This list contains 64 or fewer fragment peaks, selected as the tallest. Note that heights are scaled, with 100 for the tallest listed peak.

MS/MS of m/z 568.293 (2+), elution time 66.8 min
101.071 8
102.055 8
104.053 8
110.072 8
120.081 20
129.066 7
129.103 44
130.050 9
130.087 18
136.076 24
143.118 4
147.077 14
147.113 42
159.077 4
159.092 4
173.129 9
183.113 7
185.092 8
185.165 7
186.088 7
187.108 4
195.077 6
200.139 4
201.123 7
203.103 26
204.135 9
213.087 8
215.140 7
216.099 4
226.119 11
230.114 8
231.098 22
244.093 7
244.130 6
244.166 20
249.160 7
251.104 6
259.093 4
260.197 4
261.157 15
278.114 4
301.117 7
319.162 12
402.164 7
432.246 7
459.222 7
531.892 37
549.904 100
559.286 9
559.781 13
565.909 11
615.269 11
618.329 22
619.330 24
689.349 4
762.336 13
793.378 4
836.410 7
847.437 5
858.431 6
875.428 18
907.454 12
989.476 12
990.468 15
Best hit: FIQEWIN(deam)GK - firm
Modifications: deamidation on N7
Chemical formula: C54H78N12O15
Monoisotopic mass: 1134.5710 Da
Bond coverage: 6 of 8
Neutral mass: 1134.571 Da
Residues the ladder does not order: F1-I2, Q3-E4
Annotation: 147.113 y1; 204.135 y2; 319.162 y3; 432.246 y4; 618.329 y5; 875.428 y7; 261.157 b2; 989.476 b8; 129.103 y1-H2O; 130.087 y1-NH3; 187.108 y2-NH3; 559.286 p-H2O++; 559.781 p-NH3++; 101.071 Q immonium; 102.055 E immonium; 120.081 F immonium; 159.092 W immonium

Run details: organism=Homo sapiens. Conditions of this sample: material: colorectal tissue, microdissected cells (FFPE); clinical group: adenoma. Fragmentation was done with HCD.